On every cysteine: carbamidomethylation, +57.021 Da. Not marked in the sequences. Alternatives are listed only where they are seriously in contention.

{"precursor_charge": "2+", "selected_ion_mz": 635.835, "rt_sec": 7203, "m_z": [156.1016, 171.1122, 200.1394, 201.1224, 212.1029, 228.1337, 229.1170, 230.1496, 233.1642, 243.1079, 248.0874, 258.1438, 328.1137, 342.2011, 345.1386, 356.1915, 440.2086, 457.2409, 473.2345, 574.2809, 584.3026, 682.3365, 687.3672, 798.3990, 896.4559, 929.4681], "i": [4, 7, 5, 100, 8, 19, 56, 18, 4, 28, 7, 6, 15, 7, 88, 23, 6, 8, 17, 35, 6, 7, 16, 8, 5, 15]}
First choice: DILNQITKPND [99%]
Mods: none; Monoisotopic mass: 1269.6565 Da; Intensity explained: 93%; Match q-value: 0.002; Observed mass: 1269.655 Da; Stretches of unproven order: D1-I2, N4-Q5, N10-D11
Fragment annotation:
248.0874	y2 +ND
345.1386	y3 +P
473.2345	y4 +K
574.2809	y5 +T
687.3672	y6 +I
929.4681	y8 +NQ
229.1170	b2 +DI
342.2011	b3 +L
584.3026	b5 +NQ
328.1137	y3-NH3
798.3990	y7-NH3
201.1224	a2
200.1394	internal LN-CO
212.1029	internal PN
228.1337	internal LN
230.1496	internal TK
243.1079	internal NQ
356.1915	internal LNQ
457.2409	internal NQIT

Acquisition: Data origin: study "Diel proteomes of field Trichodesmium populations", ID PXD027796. Sample details: organism: Trichodesmium; material: colonies of mixed morphology; setting: open ocean surface, subtropical Atlantic; extract: SDS protein extract, tryptic digest. The sample was digested using trypsin. Mass spectrometer: Q Exactive HF.